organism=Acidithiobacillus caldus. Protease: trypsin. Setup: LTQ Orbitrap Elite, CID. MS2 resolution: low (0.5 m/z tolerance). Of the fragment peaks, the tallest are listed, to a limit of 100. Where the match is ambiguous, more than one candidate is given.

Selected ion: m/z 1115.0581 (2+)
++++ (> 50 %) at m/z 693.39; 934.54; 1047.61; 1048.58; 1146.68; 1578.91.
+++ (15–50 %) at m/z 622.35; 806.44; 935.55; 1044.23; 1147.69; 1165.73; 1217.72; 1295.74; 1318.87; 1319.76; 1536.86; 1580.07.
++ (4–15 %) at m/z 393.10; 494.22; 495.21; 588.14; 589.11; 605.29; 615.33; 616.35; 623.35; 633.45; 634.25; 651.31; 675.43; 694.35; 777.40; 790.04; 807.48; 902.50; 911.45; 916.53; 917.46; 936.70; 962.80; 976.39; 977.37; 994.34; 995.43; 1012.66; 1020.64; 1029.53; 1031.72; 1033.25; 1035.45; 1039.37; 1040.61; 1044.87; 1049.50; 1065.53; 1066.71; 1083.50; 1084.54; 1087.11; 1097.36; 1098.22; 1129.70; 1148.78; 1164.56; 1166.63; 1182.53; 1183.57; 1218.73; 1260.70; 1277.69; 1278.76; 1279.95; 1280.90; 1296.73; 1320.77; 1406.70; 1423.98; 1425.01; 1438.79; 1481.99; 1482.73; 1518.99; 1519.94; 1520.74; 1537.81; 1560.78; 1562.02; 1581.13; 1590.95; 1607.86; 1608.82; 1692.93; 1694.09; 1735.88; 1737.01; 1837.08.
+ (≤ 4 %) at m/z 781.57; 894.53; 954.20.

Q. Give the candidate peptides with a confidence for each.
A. AAYGSSNPYTAVIQLAQTSMR
Probability correct: 99%

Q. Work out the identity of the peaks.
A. {"1047.61": "y_9", "934.54": "y_8", "1578.91": "y_14", "693.39": "y_6", "1048.58": "y_9 13C", "1146.68": "y_10", "1580.07": "y_14 13C", "806.44": "y_7", "1217.72": "y_11", "1147.69": "y_10 13C", "622.35": "y_5", "1318.87": "y_12", "935.55": "y_8 13C", "1044.23": "y_19²⁺", "1319.76": "y_12 13C", "1295.74": "b_13", "1536.86": "b_15", "1218.73": "y_11 13C", "962.80": "y_18²⁺", "1182.53": "b_12", "1537.81": "b_15 13C", "694.35": "y_6 13C", "1065.53": "b_11-H2O", "1607.86": "b_16", "807.48": "y_7 13C", "651.31": "b_7", "494.22": "y_4", "1164.56": "b_12-H2O", "1692.93": "y_15", "1277.69": "b_13-H2O", "1296.73": "b_13 13C", "1183.57": "b_12 13C", "1694.09": "y_15 13C", "1066.71": "b_11-H2O 13C", "1083.50": "b_11", "1608.82": "b_16 13C", "1735.88": "b_17", "1737.01": "b_17 13C", "393.10": "y_3", "1029.53": "y_9-H2O", "633.45": "b_7-H2O", "605.29": "y_5-NH3", "790.04": "y_14²⁺", "911.45": "b_9", "1084.54": "b_11 13C", "917.46": "y_8-NH3", "916.53": "y_8-H2O", "495.21": "y_4 13C", "1406.70": "b_14-NH3", "1560.78": "y_14-H2O", "1129.70": "y_10-NH3", "675.43": "y_6-H2O", "1837.08": "b_18", "1590.95": "b_16-NH3", "894.53": "b_9-NH3"}